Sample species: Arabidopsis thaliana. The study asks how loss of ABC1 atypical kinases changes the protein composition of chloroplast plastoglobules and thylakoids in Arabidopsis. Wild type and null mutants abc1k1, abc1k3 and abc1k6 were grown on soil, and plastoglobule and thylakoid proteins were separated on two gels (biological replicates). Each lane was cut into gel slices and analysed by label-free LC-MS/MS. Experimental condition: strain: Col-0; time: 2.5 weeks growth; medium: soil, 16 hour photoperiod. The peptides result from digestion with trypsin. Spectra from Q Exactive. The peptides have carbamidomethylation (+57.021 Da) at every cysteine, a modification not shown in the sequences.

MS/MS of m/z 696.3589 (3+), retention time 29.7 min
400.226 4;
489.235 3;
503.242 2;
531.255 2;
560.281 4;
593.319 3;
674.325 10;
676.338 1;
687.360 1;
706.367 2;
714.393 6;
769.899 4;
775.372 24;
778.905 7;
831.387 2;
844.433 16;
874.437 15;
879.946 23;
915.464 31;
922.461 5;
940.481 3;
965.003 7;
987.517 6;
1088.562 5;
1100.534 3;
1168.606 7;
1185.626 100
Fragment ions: y4 at 489.235, y5 at 560.281, y6 at 674.325, y7 at 775.372, y8 at 874.437, y9 at 987.517, y10 at 1088.562, y11 at 1185.626, y11++ at 593.319, y14++ at 714.393, y15++ at 778.905, y16++ at 844.433, y17++ at 879.946, y18++ at 915.464, y19++ at 965.003, b5 at 400.226, b6 at 531.255, b12 at 1100.534, y11-NH3 at 1168.606, y15-H2O++ at 769.899
Assignment: SAVAAMEGGKPTIVTNAEGQR (0.99)
Precursor error: +3.4 ppm; Cleavages seen: 14 of 20; Cleavage: one end was not made by the enzyme; Residues the ladder does not order: S1-A2, G8-K10, E18-R21